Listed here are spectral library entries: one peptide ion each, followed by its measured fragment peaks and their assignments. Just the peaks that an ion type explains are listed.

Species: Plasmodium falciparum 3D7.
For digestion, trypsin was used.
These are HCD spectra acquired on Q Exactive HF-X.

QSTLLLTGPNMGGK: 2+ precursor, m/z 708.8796
129.103; 1000 y1-H2O
216.094; 248 b2
261.158; 213 y3
299.134; 249 b3-H2O
317.148; 109 b3
392.197; 128 y4
412.222; 263 b4-H2O
413.204; 447 b4-NH3
430.229; 91 b4
525.306; 121 b5-H2O
526.288; 192 b5-NH3
603.296; 240 y6
660.313; 825 y7
699.874; 205 p-H2O 2+
761.363; 933 y8
874.448; 817 y9
987.534; 407 y10
1100.593; 104 y11
1201.660; 71 y12
1288.669; 63 y13
Confidence in the match: confident

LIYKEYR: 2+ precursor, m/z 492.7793
84.045; 148 immonium E-H2O
84.082; 405 immonium K-NH3
86.097; 1000 immonium L/I
102.056; 253 immonium E
199.181; 665 a2
227.176; 142 b2
338.183; 146 y2
379.695; 120 y5 2+
467.227; 96 y3
595.325; 135 y4
758.385; 394 y5
871.466; 35 y6
Confidence in the match: confident